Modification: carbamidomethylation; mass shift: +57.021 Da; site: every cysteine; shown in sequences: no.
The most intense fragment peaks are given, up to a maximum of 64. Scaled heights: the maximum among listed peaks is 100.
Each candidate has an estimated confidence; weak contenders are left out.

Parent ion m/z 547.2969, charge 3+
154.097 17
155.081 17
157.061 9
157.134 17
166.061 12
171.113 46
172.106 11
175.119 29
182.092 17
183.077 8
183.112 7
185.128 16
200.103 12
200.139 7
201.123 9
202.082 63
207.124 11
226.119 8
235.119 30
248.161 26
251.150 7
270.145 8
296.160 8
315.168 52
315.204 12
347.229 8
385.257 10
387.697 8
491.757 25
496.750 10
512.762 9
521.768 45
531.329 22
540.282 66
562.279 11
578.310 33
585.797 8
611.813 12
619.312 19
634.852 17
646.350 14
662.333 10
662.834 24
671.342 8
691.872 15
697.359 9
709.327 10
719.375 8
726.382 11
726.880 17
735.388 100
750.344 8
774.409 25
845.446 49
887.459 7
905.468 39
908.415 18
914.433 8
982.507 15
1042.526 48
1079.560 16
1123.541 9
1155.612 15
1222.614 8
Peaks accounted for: y13^2+ 735.388; internal SNL 315.168; y9 1042.526; b2 171.113; y9^2+ 521.768; y8 905.468; y10^2+ 578.310; y2 248.161; y11^2+ 634.852; y13-17^2+ 726.880; y10 1155.612; y12^2+ 691.872; y13-18^2+ 726.382; y9-18^2+ 512.762; y3 347.229; y8-18 887.459
Likeliest peptide: AVSNLLHSERGEVTK - 99%
Modifications: none
Calculated mass: 1638.8689 Da
Intensity explained: 39%
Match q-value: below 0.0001
Species: Ruegeria pomeroyi
Precursor neutral mass: 1638.869 Da
Likely also present: QALSSAPHAQDAATLR (3+), giving y1 175.119; b2 200.103; y5 531.329; y6 646.350; y7 774.409; y8 845.446; y9 982.507; y10 1079.560

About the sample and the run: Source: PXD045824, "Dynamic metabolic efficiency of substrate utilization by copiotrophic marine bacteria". Organisms in this study: Alteromonas macleodii and Ruegeria pomeroyi DSS-3. Sample details: strain: DSS-3; material: cells; medium: glucose + acetate. The digest was prepared with trypsin. What were the spectra measured on? Orbitrap Fusion.